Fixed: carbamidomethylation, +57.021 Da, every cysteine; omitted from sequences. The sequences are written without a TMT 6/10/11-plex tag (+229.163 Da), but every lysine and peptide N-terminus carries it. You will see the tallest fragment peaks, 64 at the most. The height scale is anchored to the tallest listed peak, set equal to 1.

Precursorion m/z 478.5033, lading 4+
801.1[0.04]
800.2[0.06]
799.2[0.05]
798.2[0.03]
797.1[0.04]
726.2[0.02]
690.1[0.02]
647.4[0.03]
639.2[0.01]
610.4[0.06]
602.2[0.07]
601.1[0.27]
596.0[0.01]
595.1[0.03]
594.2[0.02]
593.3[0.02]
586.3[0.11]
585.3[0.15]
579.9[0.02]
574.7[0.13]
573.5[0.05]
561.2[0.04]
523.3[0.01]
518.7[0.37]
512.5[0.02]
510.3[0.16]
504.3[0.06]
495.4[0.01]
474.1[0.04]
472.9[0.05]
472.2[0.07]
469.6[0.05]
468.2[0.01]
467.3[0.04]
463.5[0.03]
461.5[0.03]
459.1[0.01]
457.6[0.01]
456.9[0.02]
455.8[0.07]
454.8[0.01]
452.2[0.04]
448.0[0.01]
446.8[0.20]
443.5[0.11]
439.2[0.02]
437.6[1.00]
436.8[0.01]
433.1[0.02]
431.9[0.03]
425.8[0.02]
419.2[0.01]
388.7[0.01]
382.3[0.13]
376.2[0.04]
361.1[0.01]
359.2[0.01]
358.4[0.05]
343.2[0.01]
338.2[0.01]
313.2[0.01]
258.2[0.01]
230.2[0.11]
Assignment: QNEFRDEACRK
Certainty: very high, 99%
PTMs: only the fixed ones
Elemental formula: C74[13C]8H133N23[15N]2O25S
Theoretical neutral mass: 1909.9834 Da
Mass error: +0.3 ppm
Share of listed intensity explained: 59%
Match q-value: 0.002
Order not fixed by the main ion series: F4-R5, C9-R10
Assigned peaks:
801.1[0.04] n/a
800.2[0.06] n/a
799.2[0.05] n/a
798.2[0.03] n/a
797.1[0.04] n/a
726.2[0.02] n/a
690.1[0.02] n/a
647.4[0.03] n/a
639.2[0.01] n/a
610.4[0.06] b8²⁺
602.2[0.07] n/a
601.1[0.27] b3 or b8-H2O²⁺
596.0[0.01] n/a
595.1[0.03] n/a
594.2[0.02] n/a
593.3[0.02] n/a
586.3[0.11] n/a
585.3[0.15] n/a
579.9[0.02] n/a
574.7[0.13] b7²⁺
573.5[0.05] n/a
561.2[0.04] n/a
523.3[0.01] n/a
518.7[0.37] y10³⁺
512.5[0.02] n/a
510.3[0.16] b6²⁺
504.3[0.06] y6²⁺
495.4[0.01] n/a
474.1[0.04] n/a
472.9[0.05] n/a
472.2[0.07] b2
469.6[0.05] n/a
468.2[0.01] n/a
467.3[0.04] n/a
463.5[0.03] n/a
461.5[0.03] n/a
459.1[0.01] n/a
457.6[0.01] n/a
456.9[0.02] n/a
455.8[0.07] n/a
454.8[0.01] n/a
452.2[0.04] n/a
448.0[0.01] n/a
446.8[0.20] y5²⁺
443.5[0.11] n/a
439.2[0.02] n/a
437.6[1.00] y8³⁺
436.8[0.01] n/a
433.1[0.02] n/a
431.9[0.03] n/a
425.8[0.02] n/a
419.2[0.01] n/a
388.7[0.01] n/a
382.3[0.13] y4²⁺
376.2[0.04] y1
361.1[0.01] n/a
359.2[0.01] n/a
358.4[0.05] n/a
343.2[0.01] n/a
338.2[0.01] n/a
313.2[0.01] n/a
258.2[0.01] n/a
230.2[0.11] n/a

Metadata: Organism of origin: Mus musculus. Proteolytic enzyme: trypsin. Fragmentation was carried out by CID. Expect fragment mass errors of up to 0.5 m/z.